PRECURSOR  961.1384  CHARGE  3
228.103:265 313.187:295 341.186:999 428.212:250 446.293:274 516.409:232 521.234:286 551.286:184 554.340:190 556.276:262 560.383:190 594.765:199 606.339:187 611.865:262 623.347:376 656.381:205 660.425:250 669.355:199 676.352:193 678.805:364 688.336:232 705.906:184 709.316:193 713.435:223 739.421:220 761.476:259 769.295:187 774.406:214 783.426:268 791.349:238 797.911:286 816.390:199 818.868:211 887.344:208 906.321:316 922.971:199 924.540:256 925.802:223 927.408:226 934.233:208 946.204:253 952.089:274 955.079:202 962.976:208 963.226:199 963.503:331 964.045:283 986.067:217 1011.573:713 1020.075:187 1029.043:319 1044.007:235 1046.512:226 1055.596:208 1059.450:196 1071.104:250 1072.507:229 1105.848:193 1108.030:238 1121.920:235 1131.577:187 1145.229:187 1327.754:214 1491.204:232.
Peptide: [+42.0106]-ANLSQLM[+15.9949]ENEVFM[+15.9949]AFASYTTIVLSK
Confidence in the match: high, 90%
Molecular formula: C128H201N29O42S2
Precursor error: +0.3 ppm
Intensity explained: 29%
Backbone bonds with an ion: 11 of 24
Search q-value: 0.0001
Protein: Microsomal glutathione S-transferase 1 (MGST1, Q64L89)
Position in protein: 2-26
Neutral mass: 2880.393 Da
Residues the ladder does not order: A1-L3, E8-V11, F12-A16, T20-I21, V22-K25
Fragment ions:
341.186 b3
1011.573 y9
313.187 a3
797.911 y14++
446.293 y4
556.276 b5
761.476 y7
924.540 y8
428.212 b4
660.425 y6
927.408 b8-H2O
669.355 b6
816.390 b7
606.339 y11-H2O++

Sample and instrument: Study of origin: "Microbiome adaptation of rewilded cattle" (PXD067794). The sample derives from Bos taurus. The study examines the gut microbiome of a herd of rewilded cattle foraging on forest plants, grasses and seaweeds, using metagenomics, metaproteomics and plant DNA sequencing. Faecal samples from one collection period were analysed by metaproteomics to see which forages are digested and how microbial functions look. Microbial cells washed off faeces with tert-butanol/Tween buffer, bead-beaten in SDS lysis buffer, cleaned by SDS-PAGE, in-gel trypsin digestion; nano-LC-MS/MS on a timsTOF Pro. Sample details: material: feces; setting: rewilded free-ranging herd, forest and coastal foraging; extract: microbial cell protein, in-gel tryptic digest. Proteolysis: trypsin. Analysis was carried out on timsTOF Pro.